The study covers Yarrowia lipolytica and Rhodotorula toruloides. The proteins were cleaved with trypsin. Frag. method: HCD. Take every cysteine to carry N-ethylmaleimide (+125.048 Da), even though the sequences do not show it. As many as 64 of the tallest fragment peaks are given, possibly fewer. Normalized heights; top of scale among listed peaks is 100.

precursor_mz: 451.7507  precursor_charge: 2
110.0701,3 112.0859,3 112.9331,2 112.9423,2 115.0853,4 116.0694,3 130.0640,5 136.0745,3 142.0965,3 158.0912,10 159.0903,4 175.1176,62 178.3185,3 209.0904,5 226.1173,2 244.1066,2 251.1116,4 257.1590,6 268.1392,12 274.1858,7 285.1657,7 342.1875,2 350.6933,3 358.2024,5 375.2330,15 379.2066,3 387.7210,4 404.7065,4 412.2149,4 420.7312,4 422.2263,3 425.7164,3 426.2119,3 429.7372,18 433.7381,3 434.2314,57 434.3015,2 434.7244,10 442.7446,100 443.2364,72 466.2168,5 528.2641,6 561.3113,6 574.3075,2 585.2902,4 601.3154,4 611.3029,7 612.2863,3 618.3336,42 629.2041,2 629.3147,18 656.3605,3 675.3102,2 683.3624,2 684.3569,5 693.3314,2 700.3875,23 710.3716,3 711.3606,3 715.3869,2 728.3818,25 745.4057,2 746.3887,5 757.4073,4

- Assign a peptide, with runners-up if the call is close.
  QRGWTVR
Assignment confidence: confident

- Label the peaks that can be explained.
  y1 = 175.12; y2 = 274.19; y3 = 375.23; y4 = 561.31; y5 = 618.33; y6++ = 387.72; b2 = 285.17; b3 = 342.19; b4 = 528.26; b5 = 629.31; b6 = 728.38; y1-NH3 = 158.09; y2-NH3 = 257.16; y3-NH3 = 358.20; y6-NH3 = 757.41; y6-NH3++ = 379.21; b2-NH3 = 268.14; b5-H2O = 611.30; b5-NH3 = 612.29; b6-H2O = 710.37; b6-NH3 = 711.36; a5 = 601.32; a6 = 700.39; p-H2O++ = 442.74; p-NH3++ = 443.24; int GW = 244.11; imm R-NH3 = 112.09; imm W = 159.09